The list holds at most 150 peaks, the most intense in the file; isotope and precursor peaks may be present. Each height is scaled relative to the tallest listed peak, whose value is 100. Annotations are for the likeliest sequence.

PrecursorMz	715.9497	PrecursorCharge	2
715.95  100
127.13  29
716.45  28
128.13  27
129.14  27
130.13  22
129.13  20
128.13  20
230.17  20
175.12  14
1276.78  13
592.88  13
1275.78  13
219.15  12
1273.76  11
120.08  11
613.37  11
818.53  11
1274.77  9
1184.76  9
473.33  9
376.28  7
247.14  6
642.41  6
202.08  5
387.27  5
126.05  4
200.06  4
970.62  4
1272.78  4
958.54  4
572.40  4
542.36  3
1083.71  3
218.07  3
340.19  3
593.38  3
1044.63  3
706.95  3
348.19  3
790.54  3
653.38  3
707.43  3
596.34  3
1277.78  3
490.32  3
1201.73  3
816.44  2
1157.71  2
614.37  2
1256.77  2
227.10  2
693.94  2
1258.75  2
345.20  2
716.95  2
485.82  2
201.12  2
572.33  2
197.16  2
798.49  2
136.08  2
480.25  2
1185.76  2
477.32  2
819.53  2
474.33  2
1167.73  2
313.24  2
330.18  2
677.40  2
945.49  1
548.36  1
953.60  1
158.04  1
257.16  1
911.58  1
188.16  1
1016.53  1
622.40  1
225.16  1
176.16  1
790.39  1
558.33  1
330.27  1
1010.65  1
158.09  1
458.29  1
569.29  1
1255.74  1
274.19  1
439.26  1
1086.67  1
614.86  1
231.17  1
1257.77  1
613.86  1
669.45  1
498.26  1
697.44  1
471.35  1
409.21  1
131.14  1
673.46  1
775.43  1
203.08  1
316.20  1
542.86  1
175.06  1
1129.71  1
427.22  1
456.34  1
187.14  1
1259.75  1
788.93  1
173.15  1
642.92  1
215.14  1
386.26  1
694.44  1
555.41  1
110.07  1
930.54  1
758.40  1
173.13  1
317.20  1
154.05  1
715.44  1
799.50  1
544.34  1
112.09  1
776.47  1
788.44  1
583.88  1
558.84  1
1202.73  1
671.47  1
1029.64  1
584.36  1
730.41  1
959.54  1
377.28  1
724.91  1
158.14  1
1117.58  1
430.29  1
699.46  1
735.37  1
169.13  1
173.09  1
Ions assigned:
| m/z | ion |
|---|---|
| 112.09 | Imm-R-NH3 |
| 120.08 | Imm-F |
| 127.13 | reporter |
| 128.13 | reporter |
| 128.13 | reporter |
| 129.13 | reporter |
| 129.14 | reporter |
| 130.13 | reporter |
| 131.14 | reporter |
| 158.09 | y1-NH3 |
| 173.13 | internal VT-CO |
| 175.12 | y1 |
| 187.14 | internal TL-CO |
| 201.12 | internal VT |
| 215.14 | internal TL |
| 219.15 | a2 |
| 227.10 | internal PE |
| 230.17 | cleaved tag |
| 231.17 | cleaved tag isotope |
| 247.14 | b2 |
| 257.16 | y2-NH3 |
| 274.19 | y2 |
| 330.18 | b3-H2O |
| 340.19 | internal PEI |
| 348.19 | b3 |
| 387.27 | y3 |
| 439.26 | internal PEIV |
| 471.35 | internal LK[TMT6plex] |
| 485.82 | y6++ |
| 542.36 | y7++ |
| 542.86 | y7++ isotope |
| 572.40 | internal TLK[TMT6plex] |
| 583.88 | y8-H2O++ |
| 584.36 | internal K[TMT6plex]PE |
| 592.88 | y8++ |
| 593.38 | y8++ isotope |
| 596.34 | y5-NH3 |
| 613.37 | y5 |
| 614.37 | y5 isotope |
| 642.41 | y9++ |
| 642.92 | y9++ isotope |
| 669.45 | internal TLK[TMT6plex]P |
| 671.47 | internal VTLK[TMT6plex] |
| 697.44 | internal LK[TMT6plex]PE |
| 706.95 | parent-H2O++ |
| 715.95 | parent++ |
| 716.45 | parent++ isotope |
| 716.95 | parent++ 2nd isotope |
| 790.54 | a5 |
| 818.53 | b5 |
| 819.53 | b5 isotope |
| 953.60 | y6-NH3 |
| 970.62 | y6 |
| 1044.63 | b7 |
| 1083.71 | y7 |
| 1129.71 | a8 |
| 1157.71 | b8 |
| 1167.73 | y8-NH3 |
| 1184.76 | y8 |
| 1185.76 | y8 isotope |
| 1256.77 | b9 |
| 1257.77 | b9 isotope |
Best match: FVTLK[TMT6plex]PEIVR, very strong, 99%
Modifications: a TMT 6/10/11-plex tag on K5 | Molecular formula: C65[13C]4H116N15[15N]O16 | Calculated monoisotopic mass: 1429.8860 Da | Explained intensity: 72% | Backbone bonds with an ion: 8 of 9 | Neutral mass: 1429.885 Da

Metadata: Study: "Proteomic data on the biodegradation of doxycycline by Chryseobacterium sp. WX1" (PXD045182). The biological material was derived from Chryseobacterium sp. P567. Experimental condition: strain: WX1; material: cells; time: 24 h; medium: doxycycline degradation medium. Cleavage enzyme: trypsin. Note that the data were acquired on Orbitrap Exploris 480 with HCD fragmentation.